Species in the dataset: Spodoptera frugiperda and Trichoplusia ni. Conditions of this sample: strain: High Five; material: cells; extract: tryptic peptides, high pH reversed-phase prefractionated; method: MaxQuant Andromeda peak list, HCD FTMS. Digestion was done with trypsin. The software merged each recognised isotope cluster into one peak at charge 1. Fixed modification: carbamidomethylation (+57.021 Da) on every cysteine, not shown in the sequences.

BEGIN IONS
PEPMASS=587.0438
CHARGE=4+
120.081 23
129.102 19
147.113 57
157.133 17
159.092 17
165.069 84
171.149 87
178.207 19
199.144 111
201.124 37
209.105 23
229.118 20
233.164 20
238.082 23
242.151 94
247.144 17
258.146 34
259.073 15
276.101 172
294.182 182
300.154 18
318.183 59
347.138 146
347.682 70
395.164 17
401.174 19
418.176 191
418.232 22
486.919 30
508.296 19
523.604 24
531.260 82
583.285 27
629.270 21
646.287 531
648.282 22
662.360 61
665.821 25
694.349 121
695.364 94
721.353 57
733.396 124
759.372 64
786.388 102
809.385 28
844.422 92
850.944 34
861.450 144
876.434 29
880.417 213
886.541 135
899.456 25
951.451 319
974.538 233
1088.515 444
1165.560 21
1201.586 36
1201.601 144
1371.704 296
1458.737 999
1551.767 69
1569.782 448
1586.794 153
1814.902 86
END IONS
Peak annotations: y1 +K = 147.113 | y2 +F = 294.182 | y5 +ERD = 694.349 | y5²⁺ = 347.682 | y6 +D = 809.385 | y7 +A = 880.417 | y8 +A = 951.451 | y9 +H = 1088.515 | y10 +L = 1201.601 | y12 +GI = 1371.704 | y13 +S = 1458.737 | y13³⁺ = 486.919 | y14 +Q = 1586.794 | y16 +DL = 1814.902 | b2 +M(+15.99)Q = 276.101 | b3 +A = 347.138 | b4 +A = 418.176 | b5 +L = 531.260 | b6 +D = 646.287 | b7 +L = 759.372 | y1-H2O = 129.102 | y13-NH3²⁺ = 721.353 | y14-NH3 = 1569.782 | b2-NH3 = 259.073 | int. LD-CO = 201.124 | int. HA = 209.105 | int. LD = 229.118 | int. LQ = 242.151 | int. SGI = 258.146 | int. ALD = 300.154 | imm(F) = 120.081
Best hit: M(+15.99)QAALDLQSGILHAADERDFK
ID confidence: 99%
Runners-up: n/a
Elemental formula: C100H161N29O34S | Precursor error: -0.9 ppm | Intensity explained: 73% | Neutral mass: 2344.146 Da